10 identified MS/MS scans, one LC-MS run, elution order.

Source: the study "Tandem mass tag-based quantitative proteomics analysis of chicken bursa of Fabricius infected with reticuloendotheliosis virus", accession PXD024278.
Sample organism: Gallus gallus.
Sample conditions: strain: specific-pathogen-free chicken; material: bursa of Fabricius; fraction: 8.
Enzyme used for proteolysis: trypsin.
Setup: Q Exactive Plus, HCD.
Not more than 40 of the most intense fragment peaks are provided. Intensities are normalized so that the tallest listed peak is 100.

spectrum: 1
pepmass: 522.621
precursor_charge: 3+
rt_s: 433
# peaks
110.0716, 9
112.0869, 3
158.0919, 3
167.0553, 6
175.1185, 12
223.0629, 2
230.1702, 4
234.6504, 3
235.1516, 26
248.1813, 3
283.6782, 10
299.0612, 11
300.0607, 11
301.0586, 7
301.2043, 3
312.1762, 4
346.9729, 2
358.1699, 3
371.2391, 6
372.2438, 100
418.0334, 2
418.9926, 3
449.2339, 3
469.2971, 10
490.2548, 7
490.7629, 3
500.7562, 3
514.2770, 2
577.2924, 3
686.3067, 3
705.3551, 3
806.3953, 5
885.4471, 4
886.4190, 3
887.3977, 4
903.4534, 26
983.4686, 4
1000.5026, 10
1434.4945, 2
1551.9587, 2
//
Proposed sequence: (tmt)-AAPPPPTQQHHR
Reliability: firm, 99%
Alternative assignments: none close
Modified residues: a TMT 6/10/11-plex tag on the N-terminus
Intensity explained: 66%
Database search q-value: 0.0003
Protein's organism: Gallus gallus
Matched peaks:
175.1185,y1
312.1762,y2
449.2339,y3
577.2924,y4
705.3551,y5
806.3953,y6
903.4534,y7
1000.5026,y8
500.7562,y8(2+)
301.2043,b1
372.2438,b2
469.2971,b3
158.0919,y1-17
885.4471,y7-18
886.4190,y7-17
983.4686,y8-17
358.1699,internal TQQ
110.0716,imm. H
112.0869,imm. R-17
230.1702,intact tag

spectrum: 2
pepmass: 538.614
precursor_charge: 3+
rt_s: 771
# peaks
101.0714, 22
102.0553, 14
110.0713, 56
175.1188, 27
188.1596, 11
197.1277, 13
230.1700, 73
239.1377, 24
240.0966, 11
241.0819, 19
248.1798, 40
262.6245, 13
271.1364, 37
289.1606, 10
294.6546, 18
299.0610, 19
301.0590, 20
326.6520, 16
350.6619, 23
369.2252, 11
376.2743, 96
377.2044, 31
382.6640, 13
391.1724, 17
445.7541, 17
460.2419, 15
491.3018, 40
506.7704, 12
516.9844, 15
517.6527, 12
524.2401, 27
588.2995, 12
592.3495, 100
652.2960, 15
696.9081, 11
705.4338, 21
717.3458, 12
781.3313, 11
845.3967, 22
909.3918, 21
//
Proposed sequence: (tmt)-M(ox)M(ox)QEQITDK(tmt)
Reliability: firm, 99%
Alternative assignments: none close
Modified residues: a TMT 6/10/11-plex tag on the N-terminus, oxidation on M1, oxidation on M2 and a TMT 6/10/11-plex tag on K9
Intensity explained: 53%
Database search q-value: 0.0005
Protein's organism: Gallus gallus
Matched peaks:
376.2743,y1
491.3018,y2
592.3495,y3
705.4338,y4
377.2044,b1
524.2401,b2
652.2960,b3
781.3313,b4
909.3918,b5
460.2419,b2-64
588.2995,b3-64
717.3458,b4-64
845.3967,b5-64
101.0714,imm. Q
102.0553,imm. E
230.1700,intact tag

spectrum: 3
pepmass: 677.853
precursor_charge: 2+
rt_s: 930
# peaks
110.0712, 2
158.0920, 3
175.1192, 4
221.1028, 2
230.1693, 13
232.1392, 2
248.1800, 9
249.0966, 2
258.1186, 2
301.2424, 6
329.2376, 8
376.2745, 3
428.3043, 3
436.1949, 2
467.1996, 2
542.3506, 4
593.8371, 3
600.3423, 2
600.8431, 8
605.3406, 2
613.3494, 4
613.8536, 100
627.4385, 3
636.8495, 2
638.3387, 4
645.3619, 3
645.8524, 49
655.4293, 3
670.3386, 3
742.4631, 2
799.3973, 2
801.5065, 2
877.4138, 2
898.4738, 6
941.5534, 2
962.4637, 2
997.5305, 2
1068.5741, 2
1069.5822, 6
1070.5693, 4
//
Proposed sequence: (tmt)-VVNISSM(ox)M(ox)GR
Reliability: good, 90%
Alternative assignments: none close
Modified residues: a TMT 6/10/11-plex tag on the N-terminus, oxidation on M7 and oxidation on M8
Intensity explained: 36%
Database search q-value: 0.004
Matched peaks:
175.1192,y1
232.1392,y2
329.2376,b1
428.3043,b2
542.3506,b3
655.4293,b4
742.4631,b5
158.0920,y1-17
962.4637,y9-64
301.2424,a1
627.4385,a4
645.8524,parent-64(2+)
230.1693,intact tag

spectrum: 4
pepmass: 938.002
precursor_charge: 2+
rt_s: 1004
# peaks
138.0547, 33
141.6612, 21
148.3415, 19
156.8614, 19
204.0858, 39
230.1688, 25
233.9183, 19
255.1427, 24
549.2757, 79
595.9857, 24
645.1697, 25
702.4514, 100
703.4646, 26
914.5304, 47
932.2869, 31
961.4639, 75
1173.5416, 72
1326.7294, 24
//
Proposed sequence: (tmt)-K(tmt)DPDSPLDYNPR
Reliability: good, 90%
Alternative assignments: none close
Modified residues: a TMT 6/10/11-plex tag on the N-terminus and a TMT 6/10/11-plex tag on K1
Intensity explained: 64%
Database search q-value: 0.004
Protein's organism: Gallus gallus
Matched peaks:
549.2757,y4
961.4639,y8
1173.5416,y10
702.4514,b2
914.5304,b4
1326.7294,b8
255.1427,y2-17
230.1688,intact tag

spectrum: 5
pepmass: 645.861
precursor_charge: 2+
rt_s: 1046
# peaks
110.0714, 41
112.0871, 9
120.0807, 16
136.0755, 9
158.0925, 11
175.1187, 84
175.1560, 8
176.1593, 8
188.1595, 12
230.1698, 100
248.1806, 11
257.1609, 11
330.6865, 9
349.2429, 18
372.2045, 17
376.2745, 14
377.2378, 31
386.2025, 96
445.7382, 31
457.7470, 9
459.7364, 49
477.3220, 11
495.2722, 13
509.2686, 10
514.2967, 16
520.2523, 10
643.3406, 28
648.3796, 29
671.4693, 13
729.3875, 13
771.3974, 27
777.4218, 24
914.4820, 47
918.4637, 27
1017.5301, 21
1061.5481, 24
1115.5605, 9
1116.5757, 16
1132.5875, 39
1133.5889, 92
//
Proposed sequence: (tmt)-FHEQFVVR
Reliability: firm, 99%
Alternative assignments: none close
Modified residues: a TMT 6/10/11-plex tag on the N-terminus
Intensity explained: 66%
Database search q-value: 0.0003
Protein's organism: Gallus gallus
Matched peaks:
175.1187,y1
648.3796,y5
777.4218,y6
914.4820,y7
457.7470,y7(2+)
377.2378,b1
514.2967,b2
643.3406,b3
771.3974,b4
386.2025,b4(2+)
918.4637,b5
459.7364,b5(2+)
1017.5301,b6
509.2686,b6(2+)
158.0925,y1-17
257.1609,y2-17
349.2429,a1
110.0714,imm. H
112.0871,imm. R-17
120.0807,imm. F
230.1698,intact tag

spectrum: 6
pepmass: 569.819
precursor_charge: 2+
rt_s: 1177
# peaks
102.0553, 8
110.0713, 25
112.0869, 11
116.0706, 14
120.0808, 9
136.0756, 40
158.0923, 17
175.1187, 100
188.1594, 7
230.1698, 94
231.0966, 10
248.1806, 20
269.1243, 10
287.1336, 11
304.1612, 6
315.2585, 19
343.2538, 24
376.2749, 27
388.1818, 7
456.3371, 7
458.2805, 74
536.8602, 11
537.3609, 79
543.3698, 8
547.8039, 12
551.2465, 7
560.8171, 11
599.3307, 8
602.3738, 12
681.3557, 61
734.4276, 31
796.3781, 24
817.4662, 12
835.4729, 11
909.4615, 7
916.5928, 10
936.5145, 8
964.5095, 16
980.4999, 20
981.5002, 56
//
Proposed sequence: (tmt)-IDIYTER
Reliability: firm, 98%
Alternative assignments: none close
Modified residues: a TMT 6/10/11-plex tag on the N-terminus
Intensity explained: 64%
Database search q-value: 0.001
Protein's organism: Gallus gallus
Matched peaks:
175.1187,y1
304.1612,y2
681.3557,y5
796.3781,y6
343.2538,b1
458.2805,b2
734.4276,b4
835.4729,b5
964.5095,b6
158.0923,y1-17
287.1336,y2-17
388.1818,y3-17
551.2465,y4-17
817.4662,b5-18
315.2585,a1
543.3698,a3
560.8171,parent-18(2+)
231.0966,internal TE
102.0553,imm. E
112.0869,imm. R-17
136.0756,imm. Y
230.1698,intact tag

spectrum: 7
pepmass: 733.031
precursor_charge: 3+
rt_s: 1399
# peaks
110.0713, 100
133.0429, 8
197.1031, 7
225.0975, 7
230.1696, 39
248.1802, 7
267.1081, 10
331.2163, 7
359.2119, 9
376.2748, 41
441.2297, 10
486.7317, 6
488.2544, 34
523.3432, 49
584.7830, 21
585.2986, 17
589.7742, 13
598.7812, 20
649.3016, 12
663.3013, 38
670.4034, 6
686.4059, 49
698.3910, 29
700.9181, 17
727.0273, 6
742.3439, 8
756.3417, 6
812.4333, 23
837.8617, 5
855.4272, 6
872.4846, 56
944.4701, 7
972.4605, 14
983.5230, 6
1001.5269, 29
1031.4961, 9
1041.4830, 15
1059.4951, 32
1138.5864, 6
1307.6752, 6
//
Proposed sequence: (tmt)-EEPINC(cam)SHEWYFK(tmt)
Reliability: firm, 99%
Alternative assignments: none close
Modified residues: a TMT 6/10/11-plex tag on the N-terminus, carbamidomethylation on C6 and a TMT 6/10/11-plex tag on K13
Intensity explained: 85%
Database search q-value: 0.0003
Protein's organism: Gallus gallus
Matched peaks:
376.2748,y1
523.3432,y2
686.4059,y3
872.4846,y4
1001.5269,y5
1138.5864,y6
359.2119,b1
488.2544,b2
698.3910,b4
812.4333,b5
972.4605,b6
1059.4951,b7
598.7812,b8(2+)
663.3013,b9(2+)
756.3417,b10(2+)
983.5230,y5-18
1041.4830,b7-18
589.7742,b8-18(2+)
331.2163,a1
944.4701,a6
1031.4961,a7
727.0273,parent-18(3+)
197.1031,internal SH-28
225.0975,internal SH
267.1081,internal HE
110.0713,imm. H
133.0429,imm. C(cam)
230.1696,intact tag

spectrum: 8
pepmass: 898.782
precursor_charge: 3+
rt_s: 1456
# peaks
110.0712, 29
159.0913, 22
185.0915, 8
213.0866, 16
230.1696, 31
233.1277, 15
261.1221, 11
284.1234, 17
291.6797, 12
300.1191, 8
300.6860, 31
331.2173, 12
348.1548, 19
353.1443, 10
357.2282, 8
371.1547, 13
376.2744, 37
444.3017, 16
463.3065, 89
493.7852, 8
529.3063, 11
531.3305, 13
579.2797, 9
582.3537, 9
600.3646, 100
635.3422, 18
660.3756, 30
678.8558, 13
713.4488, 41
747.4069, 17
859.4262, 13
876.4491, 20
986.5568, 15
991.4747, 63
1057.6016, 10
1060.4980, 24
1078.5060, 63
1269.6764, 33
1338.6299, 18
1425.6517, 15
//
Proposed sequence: (tmt)-TLSESEDSPYSPDASWLHSK(tmt)
Reliability: firm, 99%
Alternative assignments: none close
Modified residues: a TMT 6/10/11-plex tag on the N-terminus and a TMT 6/10/11-plex tag on K20
Intensity explained: 97%
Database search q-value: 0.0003
Protein's organism: Gallus gallus
Matched peaks:
376.2744,y1
463.3065,y2
600.3646,y3
300.6860,y3(2+)
713.4488,y4
357.2282,y4(2+)
986.5568,y6
493.7852,y6(2+)
1057.6016,y7
529.3063,y7(2+)
1269.6764,y9
635.3422,y9(2+)
678.8558,y10(2+)
331.2173,b1
444.3017,b2
531.3305,b3
660.3756,b4
747.4069,b5
876.4491,b6
991.4747,b7
1078.5060,b8
1338.6299,b10
1425.6517,b11
582.3537,y3-18
291.6797,y3-18(2+)
1060.4980,b8-18
185.0915,internal SP
213.0866,internal PD
233.1277,internal PY-28
261.1221,internal PY
284.1234,internal PDA
300.1191,internal DSP
348.1548,internal SPY
371.1547,internal SPDA
110.0712,imm. H
159.0913,imm. W
230.1696,intact tag

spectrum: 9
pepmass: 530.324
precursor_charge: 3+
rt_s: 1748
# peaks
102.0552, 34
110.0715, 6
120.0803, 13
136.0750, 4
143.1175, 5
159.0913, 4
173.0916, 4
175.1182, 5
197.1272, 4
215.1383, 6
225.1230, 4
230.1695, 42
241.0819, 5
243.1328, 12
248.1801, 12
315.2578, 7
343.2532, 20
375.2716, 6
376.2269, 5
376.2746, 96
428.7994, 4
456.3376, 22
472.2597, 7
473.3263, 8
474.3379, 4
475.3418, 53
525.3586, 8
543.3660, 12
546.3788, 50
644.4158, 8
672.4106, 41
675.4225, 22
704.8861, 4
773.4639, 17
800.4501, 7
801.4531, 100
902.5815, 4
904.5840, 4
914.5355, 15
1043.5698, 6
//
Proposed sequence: (tmt)-LLSEELEAVK(tmt)
Reliability: firm, 99%
Alternative assignments: none close
Modified residues: a TMT 6/10/11-plex tag on the N-terminus and a TMT 6/10/11-plex tag on K10
Intensity explained: 81%
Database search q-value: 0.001
Protein's organism: Gallus gallus
Matched peaks:
376.2746,y1
475.3418,y2
546.3788,y3
675.4225,y4
343.2532,b1
456.3376,b2
543.3660,b3
672.4106,b4
801.4531,b5
914.5355,b6
1043.5698,b7
525.3586,b3-18
315.2578,a1
644.4158,a4
215.1383,internal EL-28
225.1230,internal EL-18
243.1328,internal EL
102.0552,imm. E
230.1695,intact tag

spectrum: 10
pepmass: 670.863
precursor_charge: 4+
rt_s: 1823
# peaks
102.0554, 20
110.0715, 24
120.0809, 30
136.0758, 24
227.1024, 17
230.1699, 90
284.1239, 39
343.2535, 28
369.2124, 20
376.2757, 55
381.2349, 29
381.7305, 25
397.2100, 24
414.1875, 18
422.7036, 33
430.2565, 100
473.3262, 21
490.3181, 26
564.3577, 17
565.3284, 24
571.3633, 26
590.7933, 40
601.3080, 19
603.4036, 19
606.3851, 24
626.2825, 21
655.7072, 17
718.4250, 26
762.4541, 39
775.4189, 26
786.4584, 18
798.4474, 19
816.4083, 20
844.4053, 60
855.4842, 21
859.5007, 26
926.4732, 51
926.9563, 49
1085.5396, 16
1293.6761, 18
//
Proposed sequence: (tmt)-EQNNELQLSINALEHDINK(tmt)
Reliability: good, 90%
Alternative assignments: none close
Modified residues: a TMT 6/10/11-plex tag on the N-terminus and a TMT 6/10/11-plex tag on K19
Intensity explained: 34%
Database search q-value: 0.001
Protein's organism: Gallus gallus
Matched peaks:
376.2757,y1
490.3181,y2
603.4036,y3
718.4250,y4
855.4842,y5
798.4474,y12(2+)
601.3080,b3
844.4053,b5
1085.5396,b7
816.4083,a5
102.0554,imm. E
110.0715,imm. H
230.1699,intact tag